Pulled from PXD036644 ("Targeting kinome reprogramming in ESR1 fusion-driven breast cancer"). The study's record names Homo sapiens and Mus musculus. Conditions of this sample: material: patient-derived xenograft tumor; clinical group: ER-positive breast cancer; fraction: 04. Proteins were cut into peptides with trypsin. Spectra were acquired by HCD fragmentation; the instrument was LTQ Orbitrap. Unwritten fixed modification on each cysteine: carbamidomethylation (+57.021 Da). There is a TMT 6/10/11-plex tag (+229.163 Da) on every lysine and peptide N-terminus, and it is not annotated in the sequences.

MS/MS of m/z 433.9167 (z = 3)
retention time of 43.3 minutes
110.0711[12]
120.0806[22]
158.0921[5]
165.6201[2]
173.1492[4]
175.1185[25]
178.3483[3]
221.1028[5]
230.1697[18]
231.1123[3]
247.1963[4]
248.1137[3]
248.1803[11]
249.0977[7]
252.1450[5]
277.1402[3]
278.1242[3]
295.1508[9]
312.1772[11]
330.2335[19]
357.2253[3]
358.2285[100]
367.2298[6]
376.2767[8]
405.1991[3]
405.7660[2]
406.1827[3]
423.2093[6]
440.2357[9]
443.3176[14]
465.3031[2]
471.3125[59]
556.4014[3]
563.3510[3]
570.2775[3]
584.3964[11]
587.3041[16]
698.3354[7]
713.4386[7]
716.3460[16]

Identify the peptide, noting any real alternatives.
QLIEFQHR (high)

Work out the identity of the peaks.
175.1185 is y1 | 312.1772 is y2 | 440.2357 is y3 | 587.3041 is y4 | 716.3460 is y5 | 358.2285 is b1 | 471.3125 is b2 | 584.3964 is b3 | 713.4386 is b4 | 158.0921 is y1-17 | 295.1508 is y2-17 | 423.2093 is y3-17 | 570.2775 is y4-17 | 698.3354 is y5-18 | 330.2335 is a1 | 443.3176 is a2 | 556.4014 is a3 | 110.0711 is H immonium | 120.0806 is F immonium | 230.1697 is whole tag

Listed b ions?
b1, b2, b3 and b4.

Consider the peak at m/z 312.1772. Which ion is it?
m/z 312.1772 is labelled y2, which refers to the last 2 residues (HR), charge 1+.

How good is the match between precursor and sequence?
From the calculated m/z, 433.9172, an error of -1.2 ppm follows.